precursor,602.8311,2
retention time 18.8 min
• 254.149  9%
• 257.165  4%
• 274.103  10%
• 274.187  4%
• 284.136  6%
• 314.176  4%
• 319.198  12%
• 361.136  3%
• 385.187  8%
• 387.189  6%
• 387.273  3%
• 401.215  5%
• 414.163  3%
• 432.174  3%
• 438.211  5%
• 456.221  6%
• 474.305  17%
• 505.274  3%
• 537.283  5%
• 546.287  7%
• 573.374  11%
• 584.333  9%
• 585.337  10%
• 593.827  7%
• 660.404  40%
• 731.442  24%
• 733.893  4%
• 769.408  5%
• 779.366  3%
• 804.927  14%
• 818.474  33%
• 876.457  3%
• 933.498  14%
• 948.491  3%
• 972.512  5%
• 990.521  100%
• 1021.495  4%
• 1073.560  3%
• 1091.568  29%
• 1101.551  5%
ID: LTGDSASVSLVR
Match confidence: 0.99
Formula: C50H89N15O19
Mass error: +1.4 ppm
Explained intensity: 75%
Measured neutral mass: 1203.648 Da
Residues whose order the peaks leave open: V11-R12
Ions assigned:
  274.187 y2
  387.273 y3
  474.305 y4
  573.374 y5
  660.404 y6
  731.442 y7
  818.474 y8
  933.498 y9
  990.521 y10
  1091.568 y11
  546.287 y11^2
  387.189 b4
  257.165 y2-NH3
  972.512 y10-H2O
  1073.560 y11-H2O
  537.283 y11-H2O^2
  254.149 b3-H2O
  593.827 p-H2O^2
  274.103 internal-TGD
  361.136 internal-TGDS

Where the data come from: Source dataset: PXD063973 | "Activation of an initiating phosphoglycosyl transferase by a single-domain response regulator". Sample source (organism): Myxococcus xanthus DK 1622. Conditions of this sample: strain: DK1622 background; material: cells. Peptides were generated by digestion with trypsin. Instrument: Orbitrap Exploris 480 (fragmentation by HCD).